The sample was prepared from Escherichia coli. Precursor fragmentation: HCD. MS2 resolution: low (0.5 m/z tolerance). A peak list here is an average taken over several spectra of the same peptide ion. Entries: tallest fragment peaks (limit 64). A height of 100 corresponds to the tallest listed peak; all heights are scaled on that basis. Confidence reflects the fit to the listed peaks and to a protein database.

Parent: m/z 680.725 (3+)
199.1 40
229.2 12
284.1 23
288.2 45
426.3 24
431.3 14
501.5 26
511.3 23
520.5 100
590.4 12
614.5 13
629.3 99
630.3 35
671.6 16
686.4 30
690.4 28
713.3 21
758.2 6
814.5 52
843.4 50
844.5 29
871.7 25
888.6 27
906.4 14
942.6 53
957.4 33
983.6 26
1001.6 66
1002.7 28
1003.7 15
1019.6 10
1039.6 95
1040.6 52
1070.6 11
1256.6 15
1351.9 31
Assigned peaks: y2 +LR 288.2 | y5 +VQN 629.3 | y8 +EAL 942.6 | y9 +P 1039.6 | y9²⁺ 520.5 | b7 690.4 | b9 +PT 888.6 | b10 +L 1001.6 | b10²⁺ 501.5 | b12²⁺ +PE 614.5 | y9-H2O²⁺ 511.3 | y15-H2O²⁺ 814.5 | b10-H2O 983.6 | a11 1070.6 | y5 isotope 630.3 | b10 isotope 1002.7 | y9 isotope 1040.6
Top hit: ALLPGHTPTLPEALVQNLR - probable
Mods: none
Formula: C92H154N26O26
Calculated mass: 2039.1528 Da
Protein: Fe(3+) dicitrate transport system permease protein FecC (fecC, P15030)
Protein positions: 42-60
Taxon: Escherichia coli
Order not fixed by the main ion series: A1-T7, P8-T9, A13-L14, V15-N17, L18-R19